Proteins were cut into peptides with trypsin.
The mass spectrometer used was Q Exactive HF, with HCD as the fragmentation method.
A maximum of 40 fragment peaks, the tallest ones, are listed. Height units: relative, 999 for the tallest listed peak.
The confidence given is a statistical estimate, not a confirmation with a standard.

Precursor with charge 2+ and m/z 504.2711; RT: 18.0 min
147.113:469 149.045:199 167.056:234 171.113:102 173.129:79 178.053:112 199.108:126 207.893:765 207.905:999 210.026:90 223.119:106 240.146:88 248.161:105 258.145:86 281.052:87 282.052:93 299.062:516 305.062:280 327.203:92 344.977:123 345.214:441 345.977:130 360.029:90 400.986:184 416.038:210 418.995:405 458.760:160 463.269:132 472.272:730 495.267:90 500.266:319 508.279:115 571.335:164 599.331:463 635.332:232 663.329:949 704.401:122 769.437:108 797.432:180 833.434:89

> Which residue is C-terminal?
K, that is, lysine.

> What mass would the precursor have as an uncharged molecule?
It is 1006.528 Da, since (m/z − 1.00728) × 2 gives that value.

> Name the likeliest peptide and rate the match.
M[+15.9949]RPVYPTK - secure

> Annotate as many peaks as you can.
663.329  b5
472.272  a4
147.113  y1
599.331  b5-CH4SO
345.214  y3
500.266  b4
635.332  a5
797.432  b7-CH4SO
704.401  y6
508.279  y4
248.161  y2
327.203  y3-H2O
495.267  prec-H2O^2
240.146  b2-CH4SO

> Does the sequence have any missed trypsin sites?
No, none.

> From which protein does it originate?
Autotaxin (Enpp2, Q9R1E6), residues 201 to 208.

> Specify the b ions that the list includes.
b4 and b5.